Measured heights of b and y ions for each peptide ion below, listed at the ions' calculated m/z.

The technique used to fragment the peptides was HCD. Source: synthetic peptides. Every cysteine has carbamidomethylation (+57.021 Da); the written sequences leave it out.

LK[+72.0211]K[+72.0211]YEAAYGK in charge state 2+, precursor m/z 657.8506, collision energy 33
- 147.113 | 150 y1
- 204.134 | 409 y2
- 314.207 | 509 b2
- 367.198 | 474 y3
- 403.718 | 12 b5^2
- 438.235 | 254 y4
- 439.237 | 42 b6^2
- 501.251 | 34 y8^2
- 509.272 | 296 y5
- 514.324 | 242 b3
- 601.309 | 333 y9^2
- 638.314 | 271 y6
- 677.387 | 12 b4
- 801.378 | 766 y7
- 806.429 | 22 b5
- 877.467 | 22 b6
- 948.504 | 26 b7
- 1001.494 | 1000 y8
- 1201.610 | 125 y9

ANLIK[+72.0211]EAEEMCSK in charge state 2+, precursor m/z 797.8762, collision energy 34
- 147.113 | 156 y1
- 186.087 | 1000 b2
- 234.145 | 110 y2
- 299.171 | 897 b3
- 412.255 | 65 b4
- 612.372 | 26 b5
- 762.358 | 49 y12^2
- 854.338 | 141 y7
- 1201.577 | 34 b10

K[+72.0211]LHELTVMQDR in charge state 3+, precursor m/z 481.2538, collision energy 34
- 175.119 | 396 y1
- 226.137 | 13 b3^2
- 275.126 | 55 y4^2
- 290.146 | 98 y2
- 290.658 | 47 b4^2
- 314.207 | 33 b2
- 324.660 | 14 y5^2
- 347.200 | 23 b5^2
- 397.724 | 44 b6^2
- 418.204 | 498 y3
- 451.266 | 252 b3
- 549.245 | 1000 y4
- 580.309 | 381 b4
- 648.313 | 360 y5
- 693.393 | 220 b5
- 749.361 | 112 y6
- 794.441 | 167 b6
- 893.509 | 37 b7
- 991.488 | 10 y8

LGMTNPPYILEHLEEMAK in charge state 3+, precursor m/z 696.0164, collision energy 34
- 147.113 | 163 y1
- 171.113 | 150 b2
- 218.150 | 109 y2
- 302.153 | 49 b3
- 349.190 | 111 y3
- 403.201 | 42 b4
- 429.213 | 42 y7^2
- 478.233 | 89 y4
- 606.818 | 50 y10^2
- 607.276 | 73 y5
- 614.297 | 32 b6
- 720.360 | 49 y6
- 736.876 | 207 y12^2
- 785.403 | 1000 y13^2
- 842.424 | 35 y14^2
- 857.419 | 126 y7
- 986.461 | 99 y8
- 1099.545 | 186 y9
- 1212.629 | 62 y10
- 1375.693 | 32 y11
- 1472.745 | 155 y12

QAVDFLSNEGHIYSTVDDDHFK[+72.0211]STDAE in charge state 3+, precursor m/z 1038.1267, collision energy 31
- 148.060 | 973 y1
- 200.103 | 1000 b2
- 219.098 | 664 y2
- 299.171 | 543 b3
- 334.124 | 196 y3
- 414.198 | 166 b4
- 435.172 | 97 y4
- 522.204 | 149 y5
- 561.267 | 89 b5
- 599.778 | 24 b11^2
- 674.351 | 111 b6
- 722.320 | 77 y6
- 869.389 | 103 y7
- 875.426 | 7 b8
- 881.426 | 9 b16^2
- 901.374 | 44 y15^2
- 996.453 | 65 b18^2
- 1004.468 | 22 b9
- 1006.448 | 94 y8
- 1026.445 | 198 y17^2
- 1054.956 | 30 y18^2
- 1061.490 | 43 b10
- 1119.477 | 48 y19^2
- 1121.475 | 96 y9
- 1122.496 | 43 b20^2
- 1196.030 | 104 b21^2
- 1198.549 | 6 b11
- 1220.015 | 261 y21^2
- 1276.557 | 191 y22^2
- 1296.088 | 30 b22^2
- 1339.604 | 41 b23^2
- 1350.091 | 143 y23^2
- 1351.528 | 185 y11
- 1390.128 | 5 b24^2
- 1407.604 | 153 y24^2
- 1447.641 | 26 b25^2
- 1457.139 | 142 y25^2
- 1474.696 | 11 b13
- 1551.645 | 84 y13
- 1638.677 | 57 y14
- 1801.740 | 125 y15
- 1914.824 | 22 y16

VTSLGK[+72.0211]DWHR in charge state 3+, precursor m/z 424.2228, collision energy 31
- 156.593 | 13 y2^2
- 175.119 | 509 y1
- 201.123 | 640 b2
- 249.632 | 70 y3^2
- 288.155 | 15 b3
- 307.146 | 24 y4^2
- 312.178 | 327 y2
- 407.204 | 141 y5^2
- 435.714 | 621 y6^2
- 458.261 | 26 b5
- 480.245 | 5 b8^2
- 492.257 | 486 y7^2
- 498.257 | 380 y3
- 535.773 | 629 y8^2
- 548.775 | 3 b9^2
- 586.296 | 389 y9^2
- 613.284 | 479 y4
- 773.404 | 1 b7
- 813.400 | 155 y5
- 870.422 | 1000 y6
- 983.506 | 159 y7
- 1070.538 | 21 y8